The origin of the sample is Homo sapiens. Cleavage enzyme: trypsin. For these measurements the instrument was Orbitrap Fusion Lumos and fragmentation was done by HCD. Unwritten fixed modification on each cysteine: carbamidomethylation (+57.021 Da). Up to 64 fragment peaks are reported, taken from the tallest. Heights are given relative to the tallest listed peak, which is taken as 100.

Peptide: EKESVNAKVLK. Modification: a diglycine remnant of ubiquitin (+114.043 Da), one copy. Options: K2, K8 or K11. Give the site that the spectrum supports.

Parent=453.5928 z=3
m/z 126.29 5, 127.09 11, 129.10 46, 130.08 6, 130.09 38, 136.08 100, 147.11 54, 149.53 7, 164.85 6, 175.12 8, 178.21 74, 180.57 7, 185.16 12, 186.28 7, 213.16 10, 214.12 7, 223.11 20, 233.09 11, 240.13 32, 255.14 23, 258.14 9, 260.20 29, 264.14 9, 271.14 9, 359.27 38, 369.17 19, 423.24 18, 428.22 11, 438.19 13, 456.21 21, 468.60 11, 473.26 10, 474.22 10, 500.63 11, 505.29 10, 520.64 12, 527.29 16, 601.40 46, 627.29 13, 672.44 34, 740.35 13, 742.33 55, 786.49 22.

Result: site K8, EKESVNAK[+114.0429]VLK. Supporting ion data: y1 at 147.11, y2 at 260.20 and y3 at 359.27. Fit: K8, not K11. Modification at K8 explains b4 at 474.22, y4 at 601.40 and y6 at 786.49; modification at K2 does not.

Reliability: near certain
Fragment ions: 129.10 (y1-H2O), 130.09 (y1-NH3), 147.11 (y1), 240.13 (b2-H2O), 258.14 (b2), 260.20 (y2), 359.27 (y3), 369.17 (b3-H2O), 428.22 (NAK[+114.0429] internal), 456.21 (b4-H2O), 474.22 (b4), 527.29 (VNAK[+114.0429] internal), 601.40 (y4), 672.44 (y5), 740.35 (b7-H2O), 786.49 (y6)